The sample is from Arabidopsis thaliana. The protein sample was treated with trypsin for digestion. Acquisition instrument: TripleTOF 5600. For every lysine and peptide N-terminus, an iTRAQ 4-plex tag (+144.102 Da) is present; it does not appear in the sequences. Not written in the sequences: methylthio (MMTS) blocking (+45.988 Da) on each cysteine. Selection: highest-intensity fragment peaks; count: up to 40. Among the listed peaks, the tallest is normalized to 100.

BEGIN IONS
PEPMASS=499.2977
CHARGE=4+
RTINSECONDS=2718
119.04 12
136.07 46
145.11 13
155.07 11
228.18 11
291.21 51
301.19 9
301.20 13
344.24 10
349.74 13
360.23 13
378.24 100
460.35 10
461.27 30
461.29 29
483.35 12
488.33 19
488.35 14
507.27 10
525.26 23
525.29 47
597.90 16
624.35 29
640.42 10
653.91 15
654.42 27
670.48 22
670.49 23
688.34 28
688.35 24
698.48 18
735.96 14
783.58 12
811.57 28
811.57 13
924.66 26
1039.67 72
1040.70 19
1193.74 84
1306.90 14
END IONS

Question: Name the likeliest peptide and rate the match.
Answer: AKPIIIDPGLYM[+15.9949]SK 99%

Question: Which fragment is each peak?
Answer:
- y1, 291.21
- y2, 378.24
- y3, 525.29
- y4, 688.35
- b2, 488.35
- b4, 698.48
- b4^2, 349.74
- b5, 811.57
- b6, 924.66
- b7, 1039.67
- b9, 1193.74
- b10^2, 653.91
- y2-H2O, 360.23
- y3-H2O, 507.27
- y4-CH4SO, 624.35
- a2, 460.35
- a4, 670.48

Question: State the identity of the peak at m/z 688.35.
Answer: At m/z 688.35 the ion is y4, which denotes the last 4 residues (YMSK), charge 1+.

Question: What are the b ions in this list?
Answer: b2, b4, b5, b6, b7, b9 and b10.

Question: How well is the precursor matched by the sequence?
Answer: Error -1.5 ppm vs. calculated m/z 499.2985.